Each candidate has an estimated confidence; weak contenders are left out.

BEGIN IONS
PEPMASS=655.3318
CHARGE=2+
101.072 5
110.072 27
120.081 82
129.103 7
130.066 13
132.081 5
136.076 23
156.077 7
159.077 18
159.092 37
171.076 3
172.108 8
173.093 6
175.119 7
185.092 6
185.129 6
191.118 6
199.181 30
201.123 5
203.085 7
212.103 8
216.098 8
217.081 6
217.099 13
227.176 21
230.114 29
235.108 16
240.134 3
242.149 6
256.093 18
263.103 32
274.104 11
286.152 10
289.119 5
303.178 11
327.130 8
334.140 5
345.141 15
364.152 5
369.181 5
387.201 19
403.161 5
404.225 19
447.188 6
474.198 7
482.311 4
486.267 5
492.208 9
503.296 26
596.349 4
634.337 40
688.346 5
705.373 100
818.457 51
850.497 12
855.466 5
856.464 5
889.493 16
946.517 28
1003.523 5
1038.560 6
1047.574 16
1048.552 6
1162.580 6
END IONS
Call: FDTGAIAMVTGGR(me) (confidence 0.75)
Labelled peaks:
- immonium F, 120.081
- int. TG, 159.077
- y1-NH3, 172.108
- int. AI, 185.129
- int. VT, 201.123
- int. AM, 203.085
- int. TGA-H2O, 212.103
- int. TGG, 216.098
- int. DT, 217.081
- int. TGA, 230.114
- a2, 235.108
- int. GAI, 242.149
- int. DTG-H2O, 256.093
- b2, 263.103
- int. DTG, 274.104
- y3-NH3, 286.152
- y3, 303.178
- int. DTGA, 345.141
- b3, 364.152
- y4-NH3, 387.201
- b4-H2O, 403.161
- y4, 404.225
- b5-H2O, 474.198
- y5-NH3, 486.267
- b5, 492.208
- y5, 503.296
- y6, 634.337
- y7-NH3, 688.346
- y7, 705.373
- y8, 818.457
- y9, 889.493
- y10, 946.517
- y11, 1047.574
- y12, 1162.580

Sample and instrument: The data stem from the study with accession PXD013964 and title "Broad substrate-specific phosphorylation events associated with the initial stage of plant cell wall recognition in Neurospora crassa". Organism of origin: Neurospora crassa. Recorded for this sample: strain: FGSC 2489; genotype: wild type; medium: Vogel's salts, pre-grown on 2% sucrose; treatment: cellobiose; dose: 0.5%; time: 2 minute. The proteins were cleaved with trypsin. MS/MS acquired on Q Exactive.